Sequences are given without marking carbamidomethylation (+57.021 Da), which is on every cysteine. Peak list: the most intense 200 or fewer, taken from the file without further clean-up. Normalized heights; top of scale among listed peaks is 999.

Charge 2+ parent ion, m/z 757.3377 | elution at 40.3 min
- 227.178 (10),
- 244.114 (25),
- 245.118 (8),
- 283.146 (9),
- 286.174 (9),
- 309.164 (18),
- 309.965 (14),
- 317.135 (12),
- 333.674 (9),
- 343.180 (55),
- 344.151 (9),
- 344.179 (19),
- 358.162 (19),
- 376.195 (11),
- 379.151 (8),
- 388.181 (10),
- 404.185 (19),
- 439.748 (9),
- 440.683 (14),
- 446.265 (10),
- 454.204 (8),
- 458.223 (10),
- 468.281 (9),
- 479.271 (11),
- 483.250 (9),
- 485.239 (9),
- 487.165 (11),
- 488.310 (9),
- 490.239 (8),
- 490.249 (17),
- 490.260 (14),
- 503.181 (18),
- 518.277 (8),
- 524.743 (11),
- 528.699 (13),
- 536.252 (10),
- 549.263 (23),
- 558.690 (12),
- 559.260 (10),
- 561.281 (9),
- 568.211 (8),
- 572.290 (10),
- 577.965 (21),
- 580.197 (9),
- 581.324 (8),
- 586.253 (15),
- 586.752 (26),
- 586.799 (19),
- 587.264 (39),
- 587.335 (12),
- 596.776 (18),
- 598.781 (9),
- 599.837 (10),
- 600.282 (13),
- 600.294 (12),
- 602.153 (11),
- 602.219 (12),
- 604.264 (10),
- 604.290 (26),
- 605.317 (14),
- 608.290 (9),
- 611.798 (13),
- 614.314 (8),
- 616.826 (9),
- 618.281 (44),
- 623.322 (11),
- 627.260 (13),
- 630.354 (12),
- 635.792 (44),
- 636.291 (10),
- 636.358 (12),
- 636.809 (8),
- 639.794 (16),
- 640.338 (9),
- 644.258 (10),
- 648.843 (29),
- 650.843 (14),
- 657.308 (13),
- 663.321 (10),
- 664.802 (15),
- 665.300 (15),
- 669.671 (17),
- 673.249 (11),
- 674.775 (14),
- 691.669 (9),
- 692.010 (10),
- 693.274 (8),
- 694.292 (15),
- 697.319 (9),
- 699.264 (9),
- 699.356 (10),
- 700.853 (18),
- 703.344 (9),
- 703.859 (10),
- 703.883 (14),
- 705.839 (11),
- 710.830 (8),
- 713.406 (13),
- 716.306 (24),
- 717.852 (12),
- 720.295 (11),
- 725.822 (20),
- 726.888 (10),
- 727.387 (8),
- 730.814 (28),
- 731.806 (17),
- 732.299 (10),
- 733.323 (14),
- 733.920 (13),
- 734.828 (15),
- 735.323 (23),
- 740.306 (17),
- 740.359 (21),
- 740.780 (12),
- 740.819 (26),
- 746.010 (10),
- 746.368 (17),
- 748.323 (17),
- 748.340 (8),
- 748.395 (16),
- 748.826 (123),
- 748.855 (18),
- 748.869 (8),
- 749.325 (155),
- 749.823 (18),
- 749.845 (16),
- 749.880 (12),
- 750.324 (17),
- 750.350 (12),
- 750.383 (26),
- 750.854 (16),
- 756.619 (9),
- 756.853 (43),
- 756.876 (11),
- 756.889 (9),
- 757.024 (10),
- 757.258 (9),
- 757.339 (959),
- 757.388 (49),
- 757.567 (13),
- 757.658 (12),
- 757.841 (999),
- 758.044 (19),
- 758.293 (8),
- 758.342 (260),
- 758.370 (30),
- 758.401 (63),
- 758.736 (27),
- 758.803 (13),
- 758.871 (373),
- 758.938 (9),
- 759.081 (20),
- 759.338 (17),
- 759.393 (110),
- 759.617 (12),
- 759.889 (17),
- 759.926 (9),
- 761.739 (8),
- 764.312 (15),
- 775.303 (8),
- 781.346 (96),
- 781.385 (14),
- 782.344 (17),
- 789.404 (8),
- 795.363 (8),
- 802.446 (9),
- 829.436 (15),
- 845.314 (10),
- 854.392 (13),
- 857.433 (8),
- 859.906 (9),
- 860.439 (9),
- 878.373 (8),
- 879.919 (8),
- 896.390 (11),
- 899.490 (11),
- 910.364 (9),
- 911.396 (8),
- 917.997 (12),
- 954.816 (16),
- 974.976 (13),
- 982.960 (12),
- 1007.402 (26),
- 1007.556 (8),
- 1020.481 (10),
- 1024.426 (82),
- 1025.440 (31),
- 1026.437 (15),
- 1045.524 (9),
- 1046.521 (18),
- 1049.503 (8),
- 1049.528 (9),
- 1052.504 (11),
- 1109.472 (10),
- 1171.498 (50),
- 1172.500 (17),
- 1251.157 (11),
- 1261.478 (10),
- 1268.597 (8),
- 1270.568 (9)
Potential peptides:
1. WGVFNEYNNDQK - confident
PTMs: none
Mass error: -1.7 ppm
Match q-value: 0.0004
From protein: Calcium-activated chloride channel regulator 1 (CLCA1, F1MGZ5)
Location: 163-174
Protein's organism: Bos taurus
Neutral mass: 1512.661 Da
Residues the ladder does not order: W1-G2, N8-K12
Ions assigned: 618.281: y5; 781.346: y6; 1024.426: y8; 1171.498: y9; 586.253: y9++; 1270.568: y10; 635.792: y10++; 343.180: b3; 490.249: b4; 604.290: b5; 733.323: b6; 896.390: b7; 600.282: y5-H2O; 764.312: y6-NH3; 1007.402: y8-NH3; 587.264: b5-NH3; 716.306: b6-NH3; 878.373: b7-H2O; 748.323: prec-H2O++; 748.826: prec-NH3++; 757.339: prec++; 636.291: y10++ isotope; 749.325: prec-NH3++ isotope; 749.823: prec-NH3++ 2nd isotope; 750.324: prec-NH3++ 3rd isotope; 782.344: y6 isotope; 1172.500: y9 isotope

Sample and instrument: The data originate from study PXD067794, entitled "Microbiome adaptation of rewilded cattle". Sample: Bos taurus. Digestion of the proteins employed trypsin. Which instrument? timsTOF Pro.